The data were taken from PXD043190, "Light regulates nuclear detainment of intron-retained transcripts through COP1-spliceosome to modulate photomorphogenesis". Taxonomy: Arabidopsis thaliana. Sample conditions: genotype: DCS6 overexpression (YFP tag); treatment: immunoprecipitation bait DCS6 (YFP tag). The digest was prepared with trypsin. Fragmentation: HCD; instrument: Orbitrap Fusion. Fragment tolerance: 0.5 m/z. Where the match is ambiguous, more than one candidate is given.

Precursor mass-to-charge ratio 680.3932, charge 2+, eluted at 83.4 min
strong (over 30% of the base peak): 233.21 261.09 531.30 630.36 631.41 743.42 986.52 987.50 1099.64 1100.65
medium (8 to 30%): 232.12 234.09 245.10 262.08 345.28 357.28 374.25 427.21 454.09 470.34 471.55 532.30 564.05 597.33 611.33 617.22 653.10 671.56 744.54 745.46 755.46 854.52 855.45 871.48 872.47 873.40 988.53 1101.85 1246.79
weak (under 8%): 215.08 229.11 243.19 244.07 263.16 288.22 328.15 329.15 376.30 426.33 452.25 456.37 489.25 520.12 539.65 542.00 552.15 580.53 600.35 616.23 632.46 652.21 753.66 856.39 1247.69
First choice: LFLDQIVWLGR - 99%
Modified residues: none; Theoretical neutral mass: 1358.7711 Da; Precursor error: +0.6 ppm; Cleavages seen: 9 of 10; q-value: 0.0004; Precursor neutral mass: 1358.772 Da; Order not fixed by the main ion series: G10-R11
Ion assignments:
y(2)-NH3 215.08
y(2) 232.12
a(2) 233.21
b(2)-H2O 243.19
b(2)-NH3 244.07
b(2) 261.09
y(3)-NH3 328.15
y(3) 345.28
b(3) 374.25
b(4) 489.25
y(4) 531.30
y(4) isotope 532.30
b(5)-NH3 600.35
b(5) 617.22
y(5) 630.36
precursor-H2O++ 671.56
y(6) 743.42
y(6) isotope 744.54
y(7)-NH3 854.52
y(7) 871.48
y(8) 986.52
y(9) 1099.64
y(10) 1246.79
y(10) isotope 1247.69